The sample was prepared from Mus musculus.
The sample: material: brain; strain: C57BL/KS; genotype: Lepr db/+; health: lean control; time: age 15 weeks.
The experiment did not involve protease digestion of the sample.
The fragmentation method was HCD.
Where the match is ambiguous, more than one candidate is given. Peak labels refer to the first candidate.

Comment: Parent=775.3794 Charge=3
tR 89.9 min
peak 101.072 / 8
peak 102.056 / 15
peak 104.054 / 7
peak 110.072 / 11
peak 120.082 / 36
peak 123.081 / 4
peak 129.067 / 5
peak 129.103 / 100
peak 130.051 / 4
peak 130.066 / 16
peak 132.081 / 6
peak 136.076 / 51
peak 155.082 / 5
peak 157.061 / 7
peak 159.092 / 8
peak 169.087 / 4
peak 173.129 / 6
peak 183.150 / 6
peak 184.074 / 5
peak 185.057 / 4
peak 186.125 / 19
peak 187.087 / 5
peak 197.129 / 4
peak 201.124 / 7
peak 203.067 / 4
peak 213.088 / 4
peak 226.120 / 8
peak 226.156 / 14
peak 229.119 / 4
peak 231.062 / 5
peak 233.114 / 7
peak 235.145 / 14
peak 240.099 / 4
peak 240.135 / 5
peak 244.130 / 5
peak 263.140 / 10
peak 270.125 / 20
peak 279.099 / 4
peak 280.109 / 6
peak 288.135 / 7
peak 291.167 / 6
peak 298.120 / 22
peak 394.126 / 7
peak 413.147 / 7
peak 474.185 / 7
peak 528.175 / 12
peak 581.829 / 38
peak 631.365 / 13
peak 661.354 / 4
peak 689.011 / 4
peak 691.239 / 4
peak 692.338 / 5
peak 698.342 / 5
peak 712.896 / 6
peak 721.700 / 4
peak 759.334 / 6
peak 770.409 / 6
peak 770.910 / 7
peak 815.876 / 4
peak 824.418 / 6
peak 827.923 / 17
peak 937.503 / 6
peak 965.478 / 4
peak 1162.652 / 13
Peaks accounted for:
233.114 → y2
770.910 → y13^2
231.062 → b2
474.185 → b4
759.334 → b12^2
815.876 → b13^2
203.067 → a2
120.082 → Imm-F
136.076 → Imm-Y
Proposed peptides:
#1 DDKDYFLFRDSDILGKYVD | 90%
Formula: C106H154N24O35
Calculated mass: 2323.1008 Da
Error: +6.7 ppm
Cleavages seen: 6 of 18
Protein: 10 kDa heat shock protein, mitochondrial (Hspe1, Q64433)
Protein positions: 84-102
Protein's organism: Mus musculus
Residues whose order the peaks leave open: K3-D4, Y5-F6, L7-D12, L14-Y17, V18-D19